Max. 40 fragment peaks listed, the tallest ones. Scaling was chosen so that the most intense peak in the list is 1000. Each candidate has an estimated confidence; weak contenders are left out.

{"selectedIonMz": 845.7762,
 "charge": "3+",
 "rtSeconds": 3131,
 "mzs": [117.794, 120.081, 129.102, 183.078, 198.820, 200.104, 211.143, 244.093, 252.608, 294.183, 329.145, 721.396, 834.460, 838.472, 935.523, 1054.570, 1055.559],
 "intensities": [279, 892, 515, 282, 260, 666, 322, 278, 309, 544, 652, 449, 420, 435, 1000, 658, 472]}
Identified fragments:
294.183 → y2
721.396 → y6
935.523 → y8
200.104 → b2
329.145 → b3
838.472 → b8
129.102 → y1-H2O
183.078 → b2-NH3
244.093 → internal NE
120.081 → imm F
Top candidate: AQEVSPLLSEFGNDITLNEALFK [strong, 90%]
Monoisotopic mass: 2534.2904 Da
Precursor mass error: +6.4 ppm
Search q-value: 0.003
Species: Cellulophaga lytica
Cleavage: one end was not made by the enzyme
Order not fixed by the main ion series: A1-Q2, V4-L8, S9-I15, T16-L17, N18-L21, F22-K23

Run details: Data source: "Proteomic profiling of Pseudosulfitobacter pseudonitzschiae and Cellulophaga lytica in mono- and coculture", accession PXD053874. Species listed for the study: Cellulophaga lytica and Pseudosulfitobacter pseudonitzschiae. Conditions of this sample: material: cells from agar colonies; medium: RMAR agar (1.2% agar). The protease used was trypsin. The spectra come from Orbitrap Exploris 480, and fragmentation was by HCD.